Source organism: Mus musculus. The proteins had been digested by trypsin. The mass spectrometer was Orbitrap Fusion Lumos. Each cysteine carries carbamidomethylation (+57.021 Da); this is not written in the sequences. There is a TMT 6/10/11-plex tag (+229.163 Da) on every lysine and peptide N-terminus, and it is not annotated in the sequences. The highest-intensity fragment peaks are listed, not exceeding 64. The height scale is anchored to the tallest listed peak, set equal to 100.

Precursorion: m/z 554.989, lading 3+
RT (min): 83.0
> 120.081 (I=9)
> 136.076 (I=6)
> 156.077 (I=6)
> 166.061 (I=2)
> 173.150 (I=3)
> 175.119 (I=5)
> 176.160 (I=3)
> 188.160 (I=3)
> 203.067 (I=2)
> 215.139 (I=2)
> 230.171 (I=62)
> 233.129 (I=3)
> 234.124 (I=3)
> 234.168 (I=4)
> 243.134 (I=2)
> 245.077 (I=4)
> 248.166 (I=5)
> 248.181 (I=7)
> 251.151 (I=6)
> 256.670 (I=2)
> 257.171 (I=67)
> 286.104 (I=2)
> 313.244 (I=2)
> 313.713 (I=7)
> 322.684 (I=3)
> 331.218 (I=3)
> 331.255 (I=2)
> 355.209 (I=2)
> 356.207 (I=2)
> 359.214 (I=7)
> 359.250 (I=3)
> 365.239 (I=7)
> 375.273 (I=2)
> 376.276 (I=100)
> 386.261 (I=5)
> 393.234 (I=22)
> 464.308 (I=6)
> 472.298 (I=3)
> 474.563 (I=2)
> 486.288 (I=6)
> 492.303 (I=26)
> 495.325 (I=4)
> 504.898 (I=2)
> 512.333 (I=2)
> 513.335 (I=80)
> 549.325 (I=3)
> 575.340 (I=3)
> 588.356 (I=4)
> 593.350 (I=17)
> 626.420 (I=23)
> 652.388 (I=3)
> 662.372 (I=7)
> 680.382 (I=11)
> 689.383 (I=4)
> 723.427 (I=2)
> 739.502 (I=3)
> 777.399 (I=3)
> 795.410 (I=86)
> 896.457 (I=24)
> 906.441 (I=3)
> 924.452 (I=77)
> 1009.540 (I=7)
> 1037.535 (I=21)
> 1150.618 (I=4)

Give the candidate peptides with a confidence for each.
* YVTSDELLHK	99%

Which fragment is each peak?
{"136.076": "Y immonium", "203.067": "internal SD", "215.139": "internal EL-28", "230.171": "tag ion", "243.134": "internal EL", "245.077": "internal DE", "251.151": "internal LH", "257.171": "y2^2", "313.713": "y3^2", "359.250": "y1-17", "365.239": "a1", "376.276": "y1", "393.234": "b1", "464.308": "a2", "492.303": "b2", "495.325": "y2-18", "513.335": "y2", "575.340": "b3-18", "593.350": "b3", "626.420": "y3", "652.388": "a4", "662.372": "b4-18", "680.382": "b4", "739.502": "y4", "777.399": "b5-18", "795.410": "b5", "896.457": "a6", "906.441": "b6-18", "924.452": "b6", "1009.540": "a7", "1037.535": "b7", "1150.618": "b8"}

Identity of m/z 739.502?
What appears at m/z 739.502 is y4, namely the last 4 residues (LLHK), charge 1+.

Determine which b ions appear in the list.
b1, b2, b3, b4, b5, b6, b7 and b8.

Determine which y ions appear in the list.
y1, y2, y3 and y4.

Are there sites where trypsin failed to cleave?
The peptide contains none.